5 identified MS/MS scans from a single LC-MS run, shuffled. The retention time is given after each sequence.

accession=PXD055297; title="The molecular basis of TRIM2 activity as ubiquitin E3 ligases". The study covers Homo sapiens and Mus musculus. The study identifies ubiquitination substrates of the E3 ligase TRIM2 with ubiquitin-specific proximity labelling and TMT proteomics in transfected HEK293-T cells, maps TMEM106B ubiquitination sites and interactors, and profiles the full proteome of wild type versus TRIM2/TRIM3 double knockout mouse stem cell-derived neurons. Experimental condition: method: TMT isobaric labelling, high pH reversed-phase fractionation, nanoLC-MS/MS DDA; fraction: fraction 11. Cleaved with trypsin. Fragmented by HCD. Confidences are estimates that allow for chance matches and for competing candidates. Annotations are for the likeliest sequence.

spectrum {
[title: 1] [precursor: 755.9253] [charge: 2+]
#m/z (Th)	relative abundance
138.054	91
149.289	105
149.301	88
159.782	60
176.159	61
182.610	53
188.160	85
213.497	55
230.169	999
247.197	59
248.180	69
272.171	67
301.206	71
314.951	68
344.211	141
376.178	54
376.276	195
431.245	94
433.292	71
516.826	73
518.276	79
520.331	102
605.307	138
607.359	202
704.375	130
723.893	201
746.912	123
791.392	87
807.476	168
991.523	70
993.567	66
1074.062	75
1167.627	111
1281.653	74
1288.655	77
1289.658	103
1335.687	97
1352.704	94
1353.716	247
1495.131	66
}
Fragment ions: [(376.276, "y1 +K[+229.1629]"), (433.292, "y2 +G"), (520.331, "y3 +S"), (607.359, "y4 +S"), (807.476, "y6 +SL"), (993.567, "y8 +SV"), (1167.627, "y10 +SS"), (344.211, "b1 +[+229.1629]-N"), (431.245, "b2 +S"), (518.276, "b3 +S"), (605.307, "b4 +S"), (704.375, "b5 +V"), (991.523, "b8 +SLS"), (746.912, "precursor-H2O(2+)"), (230.169, "tag ion")]
Best candidate: [+229.1629]-NSSSVSLSSGK[+229.1629] - firm
Elution time: 31.1 minutes

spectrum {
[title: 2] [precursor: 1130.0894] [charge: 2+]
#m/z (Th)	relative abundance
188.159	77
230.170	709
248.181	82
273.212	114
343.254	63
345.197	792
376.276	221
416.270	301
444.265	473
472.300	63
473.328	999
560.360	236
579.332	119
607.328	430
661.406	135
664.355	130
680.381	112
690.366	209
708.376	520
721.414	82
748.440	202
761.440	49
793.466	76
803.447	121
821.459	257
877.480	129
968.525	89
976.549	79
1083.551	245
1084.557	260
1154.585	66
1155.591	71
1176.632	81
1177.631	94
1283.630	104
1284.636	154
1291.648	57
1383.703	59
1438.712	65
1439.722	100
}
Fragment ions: [(376.276, "y1 +K[+229.1629]"), (473.328, "y2 +P"), (560.360, "y3 +S"), (661.406, "y4 +T"), (748.440, "y5 +S"), (877.480, "y6 +E"), (976.549, "y7 +V"), (1176.632, "y9 +AE"), (1291.648, "y10 +D"), (1438.712, "y11 +F"), (345.197, "b1 +[+229.1629]-D"), (444.265, "b2 +V"), (607.328, "b3 +Y"), (708.376, "b4 +T"), (821.459, "b5 +I"), (968.525, "b6 +F"), (1083.551, "b7 +D"), (1154.585, "b8 +A"), (1283.630, "b9 +E"), (690.366, "b4-H2O"), (803.447, "b5-H2O"), (416.270, "a2"), (579.332, "a3"), (680.381, "a4"), (793.466, "a5"), (230.170, "tag ion"), (1084.557, "b7 iso1"), (1155.591, "b8 iso1"), (1177.631, "y9 iso1"), (1284.636, "b9 iso1"), (1439.722, "y11 iso1")]
Best candidate: [+229.1629]-DVYTIFDAEVESTSPK[+229.1629] - firm
Elution time: 85.5 minutes

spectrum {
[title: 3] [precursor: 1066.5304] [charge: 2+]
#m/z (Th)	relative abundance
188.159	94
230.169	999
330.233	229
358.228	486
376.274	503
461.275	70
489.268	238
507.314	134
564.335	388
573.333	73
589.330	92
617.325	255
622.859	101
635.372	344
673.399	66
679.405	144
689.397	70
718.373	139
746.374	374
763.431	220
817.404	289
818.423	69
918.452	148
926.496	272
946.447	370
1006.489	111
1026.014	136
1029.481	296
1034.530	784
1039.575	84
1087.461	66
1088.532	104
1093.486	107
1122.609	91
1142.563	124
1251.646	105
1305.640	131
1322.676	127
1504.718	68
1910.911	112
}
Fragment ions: [(376.274, "y1 +K[+229.1629]"), (507.314, "y2 +M"), (564.335, "y3 +G"), (635.372, "y4 +A"), (763.431, "y5 +Q"), (926.496, "y6 +Y"), (1039.575, "y7 +I"), (358.228, "b1 +[+229.1629]-Q"), (489.268, "b2 +M"), (617.325, "b3 +Q"), (746.374, "b4 +E"), (817.404, "b5 +A"), (946.447, "b6 +E"), (1093.486, "b7 +M[+15.9949]"), (1122.609, "y8-CH4SO"), (1029.481, "b7-CH4SO"), (1142.563, "b8-CH4SO"), (1504.718, "b11-CH4SO"), (330.233, "a1"), (461.275, "a2"), (589.330, "a3"), (718.373, "a4"), (918.452, "a6"), (1034.530, "precursor-CH4SO(2+)"), (230.169, "tag ion")]
Best candidate: [+229.1629]-QMQEAEM[+15.9949]IYQAGMK[+229.1629] - firm
Elution time: 63.0 minutes

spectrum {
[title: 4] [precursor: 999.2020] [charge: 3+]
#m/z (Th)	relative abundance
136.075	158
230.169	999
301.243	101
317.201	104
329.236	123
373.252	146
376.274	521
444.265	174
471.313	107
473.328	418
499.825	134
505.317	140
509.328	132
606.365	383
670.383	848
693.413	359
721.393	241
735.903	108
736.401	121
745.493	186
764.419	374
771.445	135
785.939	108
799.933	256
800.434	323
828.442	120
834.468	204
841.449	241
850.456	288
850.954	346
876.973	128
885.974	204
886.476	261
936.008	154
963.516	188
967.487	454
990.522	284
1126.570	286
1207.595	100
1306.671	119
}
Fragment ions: [(376.274, "y1 +K[+229.1629]"), (505.317, "y2 +E"), (606.365, "y3 +T"), (721.393, "y4 +D"), (834.468, "y5 +L"), (963.516, "y6 +E"), (1126.570, "y7 +Y"), (317.201, "b1 +[+229.1629]-S"), (745.493, "b3 +AK[+229.1629]"), (373.252, "b3(2+)"), (471.313, "b5(2+) +PV"), (499.825, "b6(2+) +G"), (670.383, "b9(2+) +PED"), (735.903, "b10(2+) +M"), (764.419, "b11(2+) +G"), (799.933, "b12(2+) +A"), (850.456, "b13(2+) +T"), (885.974, "b14(2+) +A"), (841.449, "b13-H2O(2+)"), (876.973, "b14-H2O(2+)"), (136.075, "imm. Y"), (230.169, "tag ion"), (736.401, "b10(2+) iso1"), (800.434, "b12(2+) iso1"), (850.954, "b13(2+) iso1"), (886.476, "b14(2+) iso1")]
Best candidate: [+229.1629]-SAK[+229.1629]PVGPEDMGATAVYELDTEK[+229.1629] - firm
Likely interfering peptide: [+229.1629]-VDLVDESGYVPGYK[+229.1629] [z=2] - b2 444.265, y4 693.413, b5 771.445, b9 1207.595, b10 1306.671
Elution time: 72.6 minutes

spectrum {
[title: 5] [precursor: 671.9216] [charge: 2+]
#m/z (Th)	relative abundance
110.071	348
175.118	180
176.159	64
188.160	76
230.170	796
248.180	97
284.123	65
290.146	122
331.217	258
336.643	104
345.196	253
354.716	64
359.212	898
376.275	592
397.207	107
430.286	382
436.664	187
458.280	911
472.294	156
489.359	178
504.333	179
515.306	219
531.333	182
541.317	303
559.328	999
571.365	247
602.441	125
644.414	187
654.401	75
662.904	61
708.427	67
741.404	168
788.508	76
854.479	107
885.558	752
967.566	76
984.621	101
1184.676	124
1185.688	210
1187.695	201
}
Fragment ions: [(376.275, "y1 +K[+229.1629]"), (489.359, "y2 +I"), (602.441, "y3 +L"), (788.508, "y5 +GE"), (885.558, "y6 +P"), (984.621, "y7 +V"), (359.212, "b1 +[+229.1629]-E"), (458.280, "b2 +V"), (741.404, "b5 +PGE"), (854.479, "b6 +L"), (967.566, "b7 +I"), (331.217, "a1"), (430.286, "a2"), (284.123, "int(PGE)"), (397.207, "int(PGEL)"), (230.170, "tag ion")]
Best candidate: [+229.1629]-EVPGELIK[+229.1629] - firm
Elution time: 58.0 minutes